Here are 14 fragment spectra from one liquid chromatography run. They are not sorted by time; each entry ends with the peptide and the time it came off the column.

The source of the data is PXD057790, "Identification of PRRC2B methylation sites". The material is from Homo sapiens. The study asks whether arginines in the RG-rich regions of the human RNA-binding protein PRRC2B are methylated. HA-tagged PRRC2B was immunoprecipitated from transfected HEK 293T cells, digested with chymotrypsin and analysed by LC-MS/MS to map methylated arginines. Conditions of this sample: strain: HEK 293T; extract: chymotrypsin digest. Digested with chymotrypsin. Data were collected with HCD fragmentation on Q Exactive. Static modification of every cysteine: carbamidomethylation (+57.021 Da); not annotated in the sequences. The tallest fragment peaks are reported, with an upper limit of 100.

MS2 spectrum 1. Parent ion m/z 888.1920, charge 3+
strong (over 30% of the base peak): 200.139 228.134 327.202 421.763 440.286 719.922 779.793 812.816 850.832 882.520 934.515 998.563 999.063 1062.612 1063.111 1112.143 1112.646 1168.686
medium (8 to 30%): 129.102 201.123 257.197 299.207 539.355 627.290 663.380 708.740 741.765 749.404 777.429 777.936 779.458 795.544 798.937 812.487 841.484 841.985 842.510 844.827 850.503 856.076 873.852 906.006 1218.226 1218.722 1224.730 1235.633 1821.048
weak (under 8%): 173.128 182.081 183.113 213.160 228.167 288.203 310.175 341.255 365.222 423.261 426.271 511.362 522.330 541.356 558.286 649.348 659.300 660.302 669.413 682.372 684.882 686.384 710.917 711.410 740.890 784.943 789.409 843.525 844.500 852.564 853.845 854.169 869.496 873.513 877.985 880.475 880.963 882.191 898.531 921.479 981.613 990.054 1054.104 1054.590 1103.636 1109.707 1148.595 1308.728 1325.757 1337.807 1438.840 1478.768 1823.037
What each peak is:
ion	m/z
y2	288.20
y4	541.36
y7 2+	421.76
y12	1325.76
y12 2+	663.38
y13	1438.84
y13 2+	719.92
y14 2+	777.43
y15 2+	841.48
y16 2+	906.01
y17 2+	934.52
y18 2+	998.56
y19 2+	1062.61
y20 2+	1112.14
y21 2+	1168.69
y21 3+	779.46
y22 2+	1218.23
y22 3+	812.49
b2	228.13
b3	327.20
b4	440.29
b5	539.36
b7	795.54
b8	852.56
b9	981.61
b10	1109.71
b11	1224.73
b12	1337.81
b12 2+	669.41
b17	1821.05
y12-NH3	1308.73
y13-H2O 2+	710.92
y13-NH3 2+	711.41
y18-NH3 2+	990.05
y19-NH3 2+	1054.10
y20-NH3 2+	1103.64
b3-NH3	310.18
b4-NH3	423.26
b5-NH3	522.33
a2	200.14
a3	299.21
a5	511.36
precursor-H2O 3+	882.19
precursor-NH3 3+	882.52
internal TV-CO	173.13
internal TV-H2O	183.11
internal TV	201.12
internal LV	213.16
internal KK	257.20
internal IVK	341.26
y14 2+ 13C	777.94
y21 3+ 13C	779.79
y22 3+ 13C	812.82
y15 2+ 13C	841.99
y18 2+ 13C	999.06
y19 2+ 13C	1063.11
y20 2+ 13C	1112.65
y22 2+ 13C	1218.72
Ranking: {"NLVIVKKGEKDIPGLTDTTVPRRL": "99%"}
tR = 39.0 min

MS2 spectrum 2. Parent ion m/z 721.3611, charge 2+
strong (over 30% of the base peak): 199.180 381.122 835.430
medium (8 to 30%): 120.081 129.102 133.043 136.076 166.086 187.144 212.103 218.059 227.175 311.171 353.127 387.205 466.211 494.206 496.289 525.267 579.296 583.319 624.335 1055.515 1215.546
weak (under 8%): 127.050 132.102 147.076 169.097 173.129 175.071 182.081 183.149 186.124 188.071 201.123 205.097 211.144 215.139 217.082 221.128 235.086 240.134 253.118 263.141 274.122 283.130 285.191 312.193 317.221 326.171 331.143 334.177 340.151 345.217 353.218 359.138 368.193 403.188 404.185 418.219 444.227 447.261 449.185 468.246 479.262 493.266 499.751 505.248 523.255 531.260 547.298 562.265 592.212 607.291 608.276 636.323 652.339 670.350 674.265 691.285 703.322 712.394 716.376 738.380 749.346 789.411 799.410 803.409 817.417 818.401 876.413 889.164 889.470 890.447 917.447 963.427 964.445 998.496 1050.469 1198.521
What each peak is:
ion	m/z
y1	166.09
y2	253.12
y3	340.15
y4	468.25
y5	525.27
y6	624.34
y7	738.38
y8	835.43
y8 2+	418.22
y9	998.50
y9 2+	499.75
y10	1055.52
y11	1215.55
y11 2+	608.28
b2	227.18
b3	387.21
b4	444.23
b5	607.29
b8	917.45
y8-H2O	817.42
y11-NH3	1198.52
a2	199.18
a5	579.30
internal SS-CO	147.08
internal SS	175.07
internal GK	186.12
internal PN	212.10
internal CG	218.06
internal LC	274.12
internal VGK	285.19
internal PNV	311.17
internal LCG	331.14
internal PNVG	368.19
internal CGY	381.12
internal LCGY	494.21
internal PNVGK	496.29
internal PNVGKS	583.32
imm F	120.08
imm C(cam)	133.04
imm Y	136.08
Ranking: {"LLCGYPNVGKSSF": "99%"}
tR = 42.7 min

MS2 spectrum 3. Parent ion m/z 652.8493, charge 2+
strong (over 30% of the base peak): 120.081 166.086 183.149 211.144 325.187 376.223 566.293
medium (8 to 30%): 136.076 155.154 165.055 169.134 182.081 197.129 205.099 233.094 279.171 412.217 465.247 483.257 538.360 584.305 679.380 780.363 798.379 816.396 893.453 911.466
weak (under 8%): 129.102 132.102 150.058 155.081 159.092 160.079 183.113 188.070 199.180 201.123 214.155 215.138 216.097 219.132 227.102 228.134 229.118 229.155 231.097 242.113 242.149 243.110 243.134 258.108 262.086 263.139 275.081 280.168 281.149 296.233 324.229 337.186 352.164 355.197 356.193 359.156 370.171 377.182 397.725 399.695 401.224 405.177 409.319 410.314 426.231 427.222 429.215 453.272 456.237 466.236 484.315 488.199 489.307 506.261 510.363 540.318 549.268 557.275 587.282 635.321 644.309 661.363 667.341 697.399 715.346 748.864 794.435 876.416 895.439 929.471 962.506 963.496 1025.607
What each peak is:
ion	m/z
y1	166.09
y2	279.17
y3	376.22
y4	489.31
b2	233.09
b4	429.22
b5	557.28
b6	644.31
b7	715.35
b8	816.40
b9	929.47
b8-H2O	798.38
b9-H2O	911.47
a2	205.10
a4	401.22
internal IPL	324.23
internal PVQ	325.19
internal PVQS	412.22
internal TPVQ	426.23
internal PVQSA	483.26
internal PVQSAT	584.31
imm F	120.08
Ranking: {"MTPVQSATIPLF": "99%"}
tR = 59.1 min

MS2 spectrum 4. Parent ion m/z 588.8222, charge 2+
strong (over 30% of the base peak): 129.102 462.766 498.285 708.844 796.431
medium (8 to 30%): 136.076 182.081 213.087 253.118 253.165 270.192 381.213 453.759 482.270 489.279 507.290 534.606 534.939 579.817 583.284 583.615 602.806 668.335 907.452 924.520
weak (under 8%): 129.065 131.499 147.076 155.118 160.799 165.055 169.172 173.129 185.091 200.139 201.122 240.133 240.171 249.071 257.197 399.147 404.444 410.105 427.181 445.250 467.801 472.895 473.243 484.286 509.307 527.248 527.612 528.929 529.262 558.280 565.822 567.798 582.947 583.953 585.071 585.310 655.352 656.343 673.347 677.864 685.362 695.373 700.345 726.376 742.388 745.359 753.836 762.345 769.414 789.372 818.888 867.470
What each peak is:
ion	m/z
y1	182.08
y2	253.12
y3	381.21
y4	509.31
y6	695.37
y8	907.45
b2	270.19
b4	482.27
b6	668.34
b7	796.43
b8	924.52
b8 2+	462.77
b9 2+	498.29
b2-NH3	253.17
b8-H2O 2+	453.76
b9-H2O 2+	489.28
precursor-H2O 2+	579.82
internal PD-CO	185.09
internal KA	200.14
internal PD	213.09
internal KK	257.20
internal PDGEK	527.25
imm Y	136.08
Ranking: {"IRPDGEKKAY": "99%"}
tR = 19.2 min

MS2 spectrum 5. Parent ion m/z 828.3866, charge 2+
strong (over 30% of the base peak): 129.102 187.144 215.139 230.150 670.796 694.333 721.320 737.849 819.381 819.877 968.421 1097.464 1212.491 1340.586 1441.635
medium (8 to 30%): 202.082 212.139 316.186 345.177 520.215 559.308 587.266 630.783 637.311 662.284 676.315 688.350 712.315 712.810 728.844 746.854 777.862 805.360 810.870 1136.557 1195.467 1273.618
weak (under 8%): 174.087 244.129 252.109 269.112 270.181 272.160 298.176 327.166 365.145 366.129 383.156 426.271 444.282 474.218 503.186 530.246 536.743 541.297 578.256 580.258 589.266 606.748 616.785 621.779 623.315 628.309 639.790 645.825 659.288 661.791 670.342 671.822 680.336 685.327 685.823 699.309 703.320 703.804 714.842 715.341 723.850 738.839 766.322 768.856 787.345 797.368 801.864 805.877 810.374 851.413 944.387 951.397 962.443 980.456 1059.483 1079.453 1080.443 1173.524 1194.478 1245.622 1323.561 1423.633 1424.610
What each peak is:
ion	m/z
y2	269.11
y3	383.16
y4	520.22
y5	676.32
y6	805.36
y7	968.42
y8	1097.46
y9	1212.49
y9 2+	606.75
y10	1340.59
y10 2+	670.80
y11	1441.64
y11 2+	721.32
y12 2+	777.86
b2	215.14
b3	316.19
b4	444.28
b5	559.31
b6	688.35
b7	851.41
b8	980.46
b9	1136.56
b10	1273.62
b10 2+	637.31
b11 2+	694.33
b12 2+	737.85
y3-H2O	365.15
y3-NH3	366.13
y4-NH3	503.19
y5-NH3	659.29
y6-H2O	787.35
y7-NH3	951.40
y8-H2O	1079.45
y8-NH3	1080.44
y9-H2O	1194.48
y9-NH3	1195.47
y10-NH3	1323.56
y10-H2O 2+	661.79
y10-NH3 2+	662.28
y11-H2O	1423.63
y11-NH3	1424.61
y11-H2O 2+	712.32
y11-NH3 2+	712.81
y12-H2O 2+	768.86
b3-H2O	298.18
b4-H2O	426.27
b5-H2O	541.30
b6-H2O	670.34
b8-H2O	962.44
b10-H2O 2+	628.31
b11-H2O 2+	685.33
b11-NH3 2+	685.82
b12-H2O 2+	728.84
a2	187.14
a10	1245.62
precursor-H2O 2+	819.38
precursor-NH3 2+	819.88
internal NS-CO	174.09
internal NS	202.08
internal TK-H2O	212.14
internal TK	230.15
internal KD	244.13
internal HN	252.11
internal TKD-H2O	327.17
internal TKD	345.18
internal TKDE	474.22
internal EYER	578.26
Ranking: {"TLTKDEYERHNSY": "99%"}
tR = 22.5 min

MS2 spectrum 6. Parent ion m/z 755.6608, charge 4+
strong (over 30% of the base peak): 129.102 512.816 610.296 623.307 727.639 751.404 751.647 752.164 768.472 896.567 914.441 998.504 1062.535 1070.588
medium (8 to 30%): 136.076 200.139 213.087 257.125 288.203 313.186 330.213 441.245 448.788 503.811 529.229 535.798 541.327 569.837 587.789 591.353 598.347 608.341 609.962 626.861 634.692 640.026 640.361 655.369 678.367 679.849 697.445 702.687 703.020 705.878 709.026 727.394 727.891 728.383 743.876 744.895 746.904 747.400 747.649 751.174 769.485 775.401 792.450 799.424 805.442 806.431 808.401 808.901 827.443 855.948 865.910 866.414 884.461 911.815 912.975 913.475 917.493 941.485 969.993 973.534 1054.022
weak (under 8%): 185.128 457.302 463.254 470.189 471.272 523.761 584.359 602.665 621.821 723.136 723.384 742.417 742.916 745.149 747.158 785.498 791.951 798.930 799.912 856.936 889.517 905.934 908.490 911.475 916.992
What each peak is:
ion	m/z
y2	288.20
y13 2+	705.88
y15 2+	798.93
y16 2+	827.44
y17 2+	855.95
y18 2+	884.46
y19 2+	912.98
y20 2+	941.49
y21 2+	969.99
y22 2+	998.50
y23 2+	1062.54
b4	471.27
b5	584.36
b7	768.47
b8	896.57
b8 2+	448.79
b9 2+	512.82
b10 2+	541.33
b11 2+	569.84
b12 2+	598.35
b13 2+	626.86
b14 2+	655.37
b18 2+	805.44
b29 3+	911.48
y23-NH3 2+	1054.02
b9-H2O 2+	503.81
b17-H2O 2+	746.90
b17-NH3 2+	747.40
y15 2+ 13C	799.42
b29 3+ 13C	911.82
y19 2+ 13C	913.48
Ranking: {"KRGEIIAKQGGGGGGGSVPGIERMGPGIDRL": "99%"}
tR = 37.3 min

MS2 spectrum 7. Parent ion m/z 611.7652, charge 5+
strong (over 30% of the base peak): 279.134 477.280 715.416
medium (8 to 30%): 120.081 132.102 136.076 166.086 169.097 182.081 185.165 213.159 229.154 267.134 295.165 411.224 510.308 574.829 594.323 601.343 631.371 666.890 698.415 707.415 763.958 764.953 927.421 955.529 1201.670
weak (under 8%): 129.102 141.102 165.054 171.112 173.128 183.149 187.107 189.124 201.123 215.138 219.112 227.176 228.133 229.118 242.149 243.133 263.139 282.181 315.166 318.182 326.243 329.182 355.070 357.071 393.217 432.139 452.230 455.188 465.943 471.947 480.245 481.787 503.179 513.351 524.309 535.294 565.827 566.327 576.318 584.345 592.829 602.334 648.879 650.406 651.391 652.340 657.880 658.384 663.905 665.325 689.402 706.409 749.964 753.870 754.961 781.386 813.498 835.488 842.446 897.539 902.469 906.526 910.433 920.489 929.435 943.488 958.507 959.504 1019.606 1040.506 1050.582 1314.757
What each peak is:
ion	m/z
y1	132.10
y2	229.15
y4	513.35
y5	650.41
y7	835.49
y8	906.53
y9	1019.61
y9 2+	510.31
y10 2+	574.83
y11 2+	631.37
y12 2+	666.89
y13 2+	715.42
y13 3+	477.28
y14 2+	764.95
b2	213.16
b3	326.24
b12 2+	663.91
b13 2+	707.42
b13 3+	471.95
b14 2+	763.96
b15 2+	813.50
b17 2+	897.54
y10-H2O 2+	565.83
y12-H2O	1314.76
y12-H2O 2+	657.88
y13-H2O 2+	706.41
b5-H2O	524.31
b13-H2O 2+	698.42
b14-H2O 2+	754.96
a2	185.17
internal PA-CO	141.10
internal PA	169.10
internal LS-CO	173.13
internal LS	201.12
internal LE-CO	215.14
internal LL	227.18
internal IQ	242.15
internal LE	243.13
internal PAL	282.18
internal SIQ	329.18
internal PALE	411.22
y10-H2O 2+ 13C	566.33
Ranking: {"VLLSEKKISSIQSIVPALEIANAHRKPL": "99%"}
tR = 49.5 min

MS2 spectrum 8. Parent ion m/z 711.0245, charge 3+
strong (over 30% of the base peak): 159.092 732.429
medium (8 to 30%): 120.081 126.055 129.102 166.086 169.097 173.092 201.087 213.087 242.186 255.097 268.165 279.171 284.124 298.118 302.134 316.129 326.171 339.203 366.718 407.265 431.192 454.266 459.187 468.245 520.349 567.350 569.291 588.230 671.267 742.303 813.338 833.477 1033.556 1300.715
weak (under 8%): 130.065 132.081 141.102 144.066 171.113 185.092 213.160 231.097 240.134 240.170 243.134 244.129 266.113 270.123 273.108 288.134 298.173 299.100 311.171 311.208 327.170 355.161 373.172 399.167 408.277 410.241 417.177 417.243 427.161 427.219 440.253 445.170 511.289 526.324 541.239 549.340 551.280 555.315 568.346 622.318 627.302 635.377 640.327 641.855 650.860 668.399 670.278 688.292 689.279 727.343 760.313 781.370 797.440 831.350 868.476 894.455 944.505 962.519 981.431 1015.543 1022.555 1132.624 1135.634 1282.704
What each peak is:
ion	m/z
y1	166.09
y2	279.17
y3	407.27
y4	520.35
y5	635.38
y6	732.43
y6 2+	366.72
y7	833.48
y7 2+	417.24
y8	962.52
y9	1033.56
y10	1132.62
y12	1300.72
y12 2+	650.86
b1	144.07
b2	273.11
b3	459.19
b4	588.23
b5	689.28
b6	760.31
b7	831.35
y8-H2O	944.51
y9-H2O	1015.54
y12-H2O	1282.70
y12-H2O 2+	641.86
b2-H2O	255.10
b5-H2O	671.27
b6-H2O	742.30
b7-H2O	813.34
b9-H2O	981.43
a3	431.19
internal AP-CO	141.10
internal AP	169.10
internal AV	171.11
internal TA	173.09
internal PD-CO	185.09
internal AE	201.09
internal PD	213.09
internal ET	231.10
internal AAP	240.13
internal IK	242.19
internal TAA	244.13
internal PAV	268.17
internal ETA-H2O	284.12
internal EW-CO	288.13
internal EW-H2O	298.12
internal ETA	302.13
internal AAPA	311.17
internal EW	316.13
internal PDI	326.17
internal APAV	339.20
internal ETAA	373.17
internal WET-H2O	399.17
internal WET	417.18
internal EWE-H2O	427.16
internal TPDI	427.22
internal EWE	445.17
internal PDIK	454.27
internal PAVAE	468.25
internal PDIKL	567.35
internal PAVAET	569.29
imm F	120.08
imm W	159.09
Ranking: {"[Acetyl]-TEWETAAPAVAETPDIKLF": "99%"}
tR = 59.3 min

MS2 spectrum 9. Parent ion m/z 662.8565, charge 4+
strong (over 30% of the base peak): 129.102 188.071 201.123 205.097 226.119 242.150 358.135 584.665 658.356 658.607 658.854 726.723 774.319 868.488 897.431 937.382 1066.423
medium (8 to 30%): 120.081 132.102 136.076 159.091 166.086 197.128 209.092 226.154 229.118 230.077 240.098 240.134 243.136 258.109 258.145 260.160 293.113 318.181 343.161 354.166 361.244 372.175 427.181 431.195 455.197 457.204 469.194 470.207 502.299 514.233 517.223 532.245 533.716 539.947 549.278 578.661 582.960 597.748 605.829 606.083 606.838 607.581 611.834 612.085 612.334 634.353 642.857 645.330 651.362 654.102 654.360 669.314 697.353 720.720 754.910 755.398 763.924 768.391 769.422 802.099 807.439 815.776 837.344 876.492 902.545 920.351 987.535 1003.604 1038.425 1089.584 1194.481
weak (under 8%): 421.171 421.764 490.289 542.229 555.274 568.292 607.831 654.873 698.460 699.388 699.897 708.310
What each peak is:
ion	m/z
y1	205.10
y2	318.18
y8	902.55
y9 2+	502.30
y12 2+	642.86
y14 2+	763.92
y16 2+	876.49
y16 3+	584.67
y18 3+	651.36
y20 2+	1089.58
y20 3+	726.72
y21 3+	769.42
y22 3+	807.44
y22 4+	605.83
b2	229.12
b3	343.16
b6	697.35
b7	768.39
b8	897.43
b15 3+	549.28
b16 3+	582.96
y14-H2O 2+	754.91
a2	201.12
precursor-H2O 4+	658.36
internal ISG-H2O	240.13
internal ISG	258.15
internal PEAE	427.18
internal PKEISG	612.33
imm W	159.09
y22 4+ 13C	606.08
precursor-H2O 4+ 13C	658.61
precursor-H2O 4+ 13C2	658.85
Ranking: {"DLNKPEAEPKEISGHTSGIKKALW": "99%"}
Likely interfering peptide: NDMRQEYEQL, 2+, precursor 663.29. Ions: y1 132.10, b2 230.08, y2 260.16, b6 774.32, b7 937.38, b8 1066.42, b9 1194.48
tR = 34.6 min

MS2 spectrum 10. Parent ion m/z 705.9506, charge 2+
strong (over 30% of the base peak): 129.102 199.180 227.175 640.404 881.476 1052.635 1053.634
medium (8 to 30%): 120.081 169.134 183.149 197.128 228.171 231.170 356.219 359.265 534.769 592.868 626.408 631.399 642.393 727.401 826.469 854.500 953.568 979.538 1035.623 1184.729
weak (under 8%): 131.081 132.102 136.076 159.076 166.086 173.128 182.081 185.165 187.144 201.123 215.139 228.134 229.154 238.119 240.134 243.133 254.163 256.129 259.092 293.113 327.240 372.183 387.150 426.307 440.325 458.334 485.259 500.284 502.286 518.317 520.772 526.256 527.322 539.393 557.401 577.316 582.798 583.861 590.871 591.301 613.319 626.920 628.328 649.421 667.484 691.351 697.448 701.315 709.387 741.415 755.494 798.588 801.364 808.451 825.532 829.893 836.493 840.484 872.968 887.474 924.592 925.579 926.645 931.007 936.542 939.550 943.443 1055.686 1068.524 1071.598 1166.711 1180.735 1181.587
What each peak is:
ion	m/z
y1	132.10
y2	231.17
y3	359.27
y4	458.33
y5	557.40
y7	798.59
y8	926.65
y9	1055.69
y10	1184.73
y10 2+	592.87
b2	227.18
b3	356.22
b4	485.26
b5	613.32
b6	741.42
b7	854.50
b8	953.57
b9	1052.64
b10	1180.74
b10 2+	590.87
b11 2+	640.40
y4-H2O	440.33
y10-H2O	1166.71
y10-H2O 2+	583.86
b7-H2O	836.49
b8-NH3	936.54
b11-H2O 2+	631.40
a2	199.18
a8	925.58
internal IE-CO	215.14
internal VK	228.17
internal IE	243.13
internal EE	259.09
internal VVK	327.24
internal EEQ	387.15
internal VVKV	426.31
b9 13C	1053.63
Ranking: {"LIEEQKIVVKVL": "99%"}
tR = 43.9 min

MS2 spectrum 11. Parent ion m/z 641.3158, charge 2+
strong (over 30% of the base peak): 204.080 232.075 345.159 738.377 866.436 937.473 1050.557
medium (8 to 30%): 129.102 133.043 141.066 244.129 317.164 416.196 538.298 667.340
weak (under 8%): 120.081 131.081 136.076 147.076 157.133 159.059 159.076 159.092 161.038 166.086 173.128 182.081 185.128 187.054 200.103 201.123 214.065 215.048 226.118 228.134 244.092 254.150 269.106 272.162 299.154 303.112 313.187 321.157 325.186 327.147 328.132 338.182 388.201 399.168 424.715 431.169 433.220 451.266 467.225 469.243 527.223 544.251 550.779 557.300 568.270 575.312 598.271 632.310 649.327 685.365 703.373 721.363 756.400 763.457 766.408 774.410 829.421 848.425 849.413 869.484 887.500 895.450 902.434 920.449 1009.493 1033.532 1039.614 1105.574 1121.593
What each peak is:
ion	m/z
y1	182.08
y2	338.18
y3	451.27
y4	538.30
y5	667.34
y6	738.38
y7	866.44
y8	937.47
y8 2+	469.24
y9	1050.56
y10	1121.59
b2	232.08
b3	345.16
b4	416.20
b5	544.25
b10 2+	550.78
y2-NH3	321.16
y5-H2O	649.33
y7-H2O	848.43
y7-NH3	849.41
y7-H2O 2+	424.72
y8-NH3	920.45
y9-NH3	1033.53
b2-H2O	214.07
b3-H2O	327.15
b5-NH3	527.22
a1	133.04
a2	204.08
a3	317.16
a4	388.20
precursor-H2O 2+	632.31
internal AI-CO	157.13
internal SL-CO	173.13
internal AI	185.13
internal AQ	200.10
internal SL	201.12
internal IAQ	313.19
imm Y	136.08
Ranking: {"CAIAQAESLRY": "99%"}
tR = 37.0 min

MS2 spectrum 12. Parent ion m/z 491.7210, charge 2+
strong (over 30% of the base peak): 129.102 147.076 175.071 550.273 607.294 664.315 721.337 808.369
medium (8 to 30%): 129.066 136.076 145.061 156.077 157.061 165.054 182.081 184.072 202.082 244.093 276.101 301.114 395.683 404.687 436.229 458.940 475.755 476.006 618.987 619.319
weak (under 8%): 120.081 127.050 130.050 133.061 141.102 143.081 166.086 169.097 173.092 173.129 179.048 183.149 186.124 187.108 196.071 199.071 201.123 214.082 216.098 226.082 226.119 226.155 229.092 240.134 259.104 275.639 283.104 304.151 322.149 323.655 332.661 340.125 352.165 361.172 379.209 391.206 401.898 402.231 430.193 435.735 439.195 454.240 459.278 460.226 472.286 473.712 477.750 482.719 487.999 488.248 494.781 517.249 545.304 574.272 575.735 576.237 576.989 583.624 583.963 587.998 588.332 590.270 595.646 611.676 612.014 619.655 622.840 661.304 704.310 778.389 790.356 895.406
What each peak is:
ion	m/z
y1	166.09
y3	379.21
y4	436.23
y6	550.27
y6 2+	275.64
y7	607.29
y7 2+	304.15
y8	664.32
y8 2+	332.66
y9	721.34
y9 2+	361.17
y10	808.37
y10 2+	404.69
y11	895.41
b2	175.07
y7-NH3	590.27
y9-NH3	704.31
y10-H2O	790.36
y10-H2O 2+	395.68
y11-H2O 2+	439.20
b2-H2O	157.06
b3-H2O	244.09
b4-H2O	301.11
a2	147.08
precursor-H2O 2+	482.72
internal SG-H2O	127.05
internal SG	145.06
internal SGG-H2O	184.07
internal SGG	202.08
internal GGGG	229.09
internal SGGG	259.10
imm F	120.08
Ranking: {"SSSGGGGGGGRF": "99%"}
tR = 20.4 min

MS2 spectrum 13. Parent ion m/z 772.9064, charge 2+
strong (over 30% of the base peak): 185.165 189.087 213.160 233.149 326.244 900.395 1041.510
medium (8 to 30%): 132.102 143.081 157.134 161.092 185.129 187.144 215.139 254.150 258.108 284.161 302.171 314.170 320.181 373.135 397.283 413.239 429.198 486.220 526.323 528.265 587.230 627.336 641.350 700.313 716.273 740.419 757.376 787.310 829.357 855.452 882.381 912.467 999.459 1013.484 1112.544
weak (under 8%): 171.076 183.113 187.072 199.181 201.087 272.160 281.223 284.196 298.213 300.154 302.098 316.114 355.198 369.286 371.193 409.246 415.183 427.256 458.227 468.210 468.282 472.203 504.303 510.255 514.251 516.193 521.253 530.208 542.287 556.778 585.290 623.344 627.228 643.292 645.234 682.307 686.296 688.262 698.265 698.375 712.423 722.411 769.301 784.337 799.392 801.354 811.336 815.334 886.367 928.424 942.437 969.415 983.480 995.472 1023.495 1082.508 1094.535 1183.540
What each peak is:
ion	m/z
y1	132.10
y2	233.15
y3	320.18
y5	504.30
b2	213.16
b3	326.24
b4	397.28
b5	526.32
b6	641.35
b7	740.42
b8	855.45
b9	912.47
b10	1041.51
b11	1112.54
y2-H2O	215.14
y3-H2O	302.17
b6-H2O	623.34
b7-H2O	722.41
b10-H2O	1023.50
b11-H2O	1094.54
a2	185.17
a4	369.29
a7	712.42
internal IA-CO	157.13
internal ST-CO	161.09
internal ST-H2O	171.08
internal IA	185.13
internal GE	187.07
internal ST	189.09
internal AE	201.09
internal ALS-H2O	254.15
internal GEA	258.11
internal ALS	272.16
internal IIA	298.21
internal DGE	302.10
internal IAE	314.17
internal AED	316.11
internal GEAL	371.19
internal DGEA	373.14
internal AEDV	415.18
internal IIAE	427.26
internal IAED	429.20
Ranking: {"VIIAEDVDGEALSTL": "99%"}
tR = 54.3 min

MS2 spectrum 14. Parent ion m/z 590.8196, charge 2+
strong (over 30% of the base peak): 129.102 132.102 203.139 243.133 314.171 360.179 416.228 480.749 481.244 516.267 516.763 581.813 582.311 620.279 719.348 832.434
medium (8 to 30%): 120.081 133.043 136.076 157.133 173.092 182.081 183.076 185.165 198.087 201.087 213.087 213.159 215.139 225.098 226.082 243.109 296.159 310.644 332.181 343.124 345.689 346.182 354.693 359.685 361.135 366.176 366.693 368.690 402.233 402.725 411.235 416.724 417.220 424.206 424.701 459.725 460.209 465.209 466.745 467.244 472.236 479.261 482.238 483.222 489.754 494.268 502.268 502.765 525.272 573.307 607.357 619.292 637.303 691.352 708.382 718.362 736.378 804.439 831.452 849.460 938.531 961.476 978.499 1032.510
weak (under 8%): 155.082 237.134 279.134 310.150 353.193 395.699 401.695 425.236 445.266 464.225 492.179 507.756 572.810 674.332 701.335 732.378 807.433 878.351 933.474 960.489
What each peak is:
ion	m/z
y1	132.10
y2	203.14
y3	332.18
y4	445.27
y8	938.53
b2	243.11
b5	637.30
b6	736.38
b6 2+	368.69
b7	849.46
b7 2+	425.24
b8	978.50
b8 2+	489.75
b9 2+	525.27
y3-H2O	314.17
b2-H2O	225.10
b2-NH3	226.08
b3-H2O	353.19
b4-H2O	482.24
b4-NH3	483.22
b5-H2O	619.29
b5-NH3	620.28
b5-H2O 2+	310.15
b5-NH3 2+	310.64
b6-H2O	718.36
b6-NH3	719.35
b6-H2O 2+	359.69
b6-NH3 2+	360.18
b7-H2O	831.45
b7-NH3	832.43
b7-H2O 2+	416.23
b7-NH3 2+	416.72
b8-H2O	960.49
b8-NH3	961.48
b8-H2O 2+	480.75
b8-NH3 2+	481.24
b9-NH3	1032.51
b9-H2O 2+	516.27
b9-NH3 2+	516.76
a6	708.38
precursor-H2O 2+	581.81
precursor-NH3 2+	582.31
internal EA-CO	173.09
internal EA-H2O	183.08
internal VI-CO	185.17
internal EA	201.09
internal VI	213.16
internal IE-CO	215.14
internal HV	237.13
internal IE	243.13
internal EHV	366.18
internal EHVI	479.26
internal KEHV	494.27
Ranking: {"QNKEHVIEAL": "99%"}
tR = 30.3 min